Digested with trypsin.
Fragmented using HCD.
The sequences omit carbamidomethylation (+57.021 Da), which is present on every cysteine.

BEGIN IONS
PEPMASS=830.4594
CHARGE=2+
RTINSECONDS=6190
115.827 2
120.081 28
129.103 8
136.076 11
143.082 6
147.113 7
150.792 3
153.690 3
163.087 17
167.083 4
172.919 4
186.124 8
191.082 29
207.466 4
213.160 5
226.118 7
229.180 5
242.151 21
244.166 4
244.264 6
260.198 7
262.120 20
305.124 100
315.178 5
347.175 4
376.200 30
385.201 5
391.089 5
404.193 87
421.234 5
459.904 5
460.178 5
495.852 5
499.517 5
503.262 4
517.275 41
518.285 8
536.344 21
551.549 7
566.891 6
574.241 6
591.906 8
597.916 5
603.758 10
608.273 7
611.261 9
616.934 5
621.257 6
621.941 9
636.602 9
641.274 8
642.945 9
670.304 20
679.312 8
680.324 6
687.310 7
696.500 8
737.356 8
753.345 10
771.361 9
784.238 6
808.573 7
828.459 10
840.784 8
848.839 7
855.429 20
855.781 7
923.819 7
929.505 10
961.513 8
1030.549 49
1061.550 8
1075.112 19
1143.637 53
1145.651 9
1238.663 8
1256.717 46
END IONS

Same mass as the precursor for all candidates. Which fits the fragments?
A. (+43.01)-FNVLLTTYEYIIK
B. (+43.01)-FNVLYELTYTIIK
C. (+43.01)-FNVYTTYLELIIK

It is A, (+43.01)-FNVLLTTYEYIIK. Count the b and y ions that match: 12 for A, 8 for B and 6 for C.

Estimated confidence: 90%
Fragment matches: 147.113: y1; 260.198: y2; 536.344: y4; 828.459: y6; 929.505: y7; 1030.549: y8; 1143.637: y9; 1256.717: y10; 191.082: b1; 305.124: b2; 404.193: b3; 517.275: b4; 129.103: y1-H2O; 163.087: a1; 376.200: a3; 213.160: VL internal; 120.081: imm. F; 136.076: imm. Y